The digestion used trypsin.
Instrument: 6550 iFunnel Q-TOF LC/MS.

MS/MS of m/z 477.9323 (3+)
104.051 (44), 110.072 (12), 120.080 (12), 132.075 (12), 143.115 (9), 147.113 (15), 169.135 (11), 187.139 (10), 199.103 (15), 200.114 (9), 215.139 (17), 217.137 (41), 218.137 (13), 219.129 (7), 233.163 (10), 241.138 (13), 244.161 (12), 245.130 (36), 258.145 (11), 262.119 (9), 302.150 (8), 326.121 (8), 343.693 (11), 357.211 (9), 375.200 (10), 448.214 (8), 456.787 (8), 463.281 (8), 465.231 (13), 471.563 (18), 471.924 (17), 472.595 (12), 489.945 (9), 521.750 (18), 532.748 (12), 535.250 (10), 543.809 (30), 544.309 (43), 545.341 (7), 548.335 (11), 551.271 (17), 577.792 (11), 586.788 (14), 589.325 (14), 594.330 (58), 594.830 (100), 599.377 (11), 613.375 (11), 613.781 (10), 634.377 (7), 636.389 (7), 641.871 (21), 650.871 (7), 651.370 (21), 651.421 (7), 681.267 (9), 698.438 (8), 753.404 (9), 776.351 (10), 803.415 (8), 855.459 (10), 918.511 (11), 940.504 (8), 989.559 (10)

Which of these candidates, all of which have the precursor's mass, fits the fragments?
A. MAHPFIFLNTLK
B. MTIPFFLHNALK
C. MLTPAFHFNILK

C, i.e. MLTPAFHFNILK. Matched b and y ion counts: 3 for A, 6 for B and 9 for C.

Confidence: 99%
Assignments: y1 at 147.113 | y4(2+) at 244.161 | y7 at 918.511 | y8 at 989.559 | y9(2+) at 543.809 | y10(2+) at 594.330 | y11(2+) at 650.871 | b2 at 245.130 | b10(2+) at 586.788 | y11-18(2+) at 641.871 | b9-17(2+) at 521.750 | b10-18(2+) at 577.792 | a2 at 217.137 | precursor-18(3+) at 471.924 | internal FNI at 375.200 | immonium M at 104.051 | immonium H at 110.072 | immonium F at 120.080